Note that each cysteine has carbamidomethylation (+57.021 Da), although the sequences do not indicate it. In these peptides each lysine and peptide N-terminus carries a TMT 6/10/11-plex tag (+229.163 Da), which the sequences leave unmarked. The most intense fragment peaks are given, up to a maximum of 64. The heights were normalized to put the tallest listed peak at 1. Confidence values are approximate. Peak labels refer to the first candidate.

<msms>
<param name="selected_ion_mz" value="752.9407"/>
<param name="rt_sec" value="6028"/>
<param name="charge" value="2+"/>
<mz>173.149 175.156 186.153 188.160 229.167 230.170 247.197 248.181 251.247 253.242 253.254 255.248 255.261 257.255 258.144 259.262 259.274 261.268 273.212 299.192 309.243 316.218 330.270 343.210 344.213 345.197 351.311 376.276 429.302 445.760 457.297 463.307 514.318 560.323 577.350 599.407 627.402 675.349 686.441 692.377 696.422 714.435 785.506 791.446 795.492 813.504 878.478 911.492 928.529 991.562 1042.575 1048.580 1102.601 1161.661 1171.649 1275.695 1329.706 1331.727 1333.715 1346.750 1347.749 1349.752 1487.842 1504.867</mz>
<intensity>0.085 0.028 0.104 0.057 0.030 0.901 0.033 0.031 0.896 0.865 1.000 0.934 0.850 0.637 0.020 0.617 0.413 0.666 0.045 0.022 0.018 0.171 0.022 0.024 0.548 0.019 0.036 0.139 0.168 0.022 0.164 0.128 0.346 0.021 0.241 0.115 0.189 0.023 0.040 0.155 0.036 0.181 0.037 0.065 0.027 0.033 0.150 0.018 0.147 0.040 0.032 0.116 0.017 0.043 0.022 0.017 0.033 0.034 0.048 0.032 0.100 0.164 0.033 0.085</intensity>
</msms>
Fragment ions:
376.28	y1
463.31	y2
577.35	y3
692.38	y4
791.45	y5
878.48	y6
991.56	y7
1048.58	y8
1161.66	y9
344.21	b1
457.30	b2
514.32	b3
627.40	b4
714.44	b5
813.50	b6
928.53	b7
1042.58	b8
560.32	y3-NH3
675.35	y4-NH3
696.42	b5-H2O
795.49	b6-H2O
316.22	a1
429.30	a2
599.41	a4
686.44	a5
785.51	a6
1504.87	prec
258.14	int(GLS)
230.17	intact tag
Putative IDs:
  NLGLSVDNSK [99%]
Elemental formula: C59[13C]8H115N15[15N]2O21
Mass error: +0.4 ppm
Matched intensity: 35%
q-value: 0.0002
Protein: Dolichyl-diphosphooligosaccharide--protein glycosyltransferase subunit 2 (MGAL_10B046486, A0A8B6DX16)
Residues: 132-141
Organism: Mytilus galloprovincialis
Observed mass: 1503.867 Da
Order not shown by the fragments: none

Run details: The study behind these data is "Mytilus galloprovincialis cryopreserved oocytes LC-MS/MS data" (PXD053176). The sample comes from Mytilus galloprovincialis. Conditions of this sample: material: oocytes; multiplexed conditions: seawater control, DMSO 1.5 M, ethylene glycol 1.5 M, each cryoprotectant with flash freezing or monitored slow freezing; fraction: 5. Enzymatic digestion was performed using trypsin. Instrument of acquisition: LTQ Orbitrap Elite.